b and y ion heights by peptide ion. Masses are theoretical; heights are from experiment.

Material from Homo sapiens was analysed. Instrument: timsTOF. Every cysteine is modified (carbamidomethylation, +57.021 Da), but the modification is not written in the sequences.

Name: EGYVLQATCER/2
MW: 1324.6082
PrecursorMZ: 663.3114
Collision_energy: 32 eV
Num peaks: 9
350.135 12 b3
464.192 92 y3
562.287 83 b5
565.240 28 y4
636.277 70 y5
761.383 86 b7
764.336 100 y6
877.420 34 y7
976.488 83 y8

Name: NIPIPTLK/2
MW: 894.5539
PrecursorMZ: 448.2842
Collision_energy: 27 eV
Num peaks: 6
260.197 53 y2
361.245 36 y3
458.297 100 y4
571.381 16 y5
668.434 66 y6
781.518 19 y7

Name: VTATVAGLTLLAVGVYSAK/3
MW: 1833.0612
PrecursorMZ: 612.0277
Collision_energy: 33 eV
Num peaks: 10
468.245 61 y4
543.314 71 b6
624.335 60 y6
723.404 100 y7
794.441 19 y8
907.525 88 y9
927.551 87 b10
1020.609 50 y10
1040.635 14 b11
1121.656 77 y11

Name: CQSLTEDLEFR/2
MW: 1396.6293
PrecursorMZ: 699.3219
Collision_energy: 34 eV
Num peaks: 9
289.096 88 b2
489.213 90 b4
564.314 100 y4
679.341 69 y5
808.384 61 y6
834.330 89 b7
909.431 73 y7
1022.515 64 y8
1109.547 36 y9